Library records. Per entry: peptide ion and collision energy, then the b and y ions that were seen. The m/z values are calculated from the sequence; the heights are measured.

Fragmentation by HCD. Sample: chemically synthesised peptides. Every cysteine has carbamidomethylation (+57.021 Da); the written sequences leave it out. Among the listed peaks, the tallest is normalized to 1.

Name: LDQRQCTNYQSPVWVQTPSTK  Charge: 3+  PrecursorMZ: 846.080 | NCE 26
147.113 0.03 [y1]
229.118 0.02 [b2]
248.160 0.05 [y2]
335.193 0.03 [y3]
357.177 0.02 [b3]
401.187 0.01 [b6(2+)]
432.245 0.52 [y4]
451.711 0.03 [b7(2+)]
473.753 0.08 [y8(2+)]
508.733 0.17 [b8(2+)]
513.278 0.05 [b4]
533.293 0.27 [y5]
571.814 0.47 [y10(2+)]
590.264 0.31 [b9(2+)]
615.330 0.16 [y11(2+)]
641.337 0.09 [b5]
654.294 0.16 [b10(2+)]
661.352 0.44 [y6]
679.359 0.02 [y12(2+)]
697.810 0.29 [b11(2+)]
746.336 0.05 [b12(2+)]
760.420 0.45 [y7]
795.870 0.07 [b13(2+)]
801.367 0.10 [b6]
888.910 0.06 [b14(2+)]
902.415 0.11 [b7]
938.444 0.02 [b15(2+)]
946.499 0.89 [y8]
1016.458 0.36 [b8]
1045.568 0.17 [y9]
1052.997 0.02 [b17(2+)]
1142.620 1.00 [y10]
1154.561 0.02 [y19(2+)]
1179.521 0.26 [b9]
1229.652 0.57 [y11]
1307.580 0.28 [b10]
1357.711 0.10 [y12]
1394.612 0.38 [b11]
1520.774 0.03 [y13]
1590.733 0.06 [b13]

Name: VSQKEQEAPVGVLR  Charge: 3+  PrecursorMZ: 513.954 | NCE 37
175.119 0.13 [y1]
187.108 0.08 [b2]
288.203 0.04 [y2]
315.166 0.01 [b3]
320.711 0.15 [y6(2+)]
350.685 0.01 [b6(2+)]
387.271 0.03 [y3]
415.206 0.02 [b7(2+)]
444.293 0.52 [y4]
543.361 0.29 [y5]
572.304 0.04 [b5]
613.349 0.05 [y11(2+)]
640.414 1.00 [y6]
700.362 0.05 [b6]
711.451 0.14 [y7]
720.894 0.03 [y13(2+)]
829.405 0.06 [b7]
840.494 0.07 [y8]
900.442 0.03 [b8]
968.552 0.08 [y9]
1097.595 0.08 [y10]
1225.690 0.01 [y11]

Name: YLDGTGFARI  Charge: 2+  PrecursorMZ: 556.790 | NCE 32
132.102 0.02 [y1]
277.155 0.14 [b2]
288.203 0.02 [y2]
359.240 0.03 [y3]
392.182 0.04 [b3]
506.309 0.04 [y4]
563.330 0.19 [y5]
664.378 0.08 [y6]
721.399 0.45 [y7]
836.426 1.00 [y8]
949.510 0.13 [y9]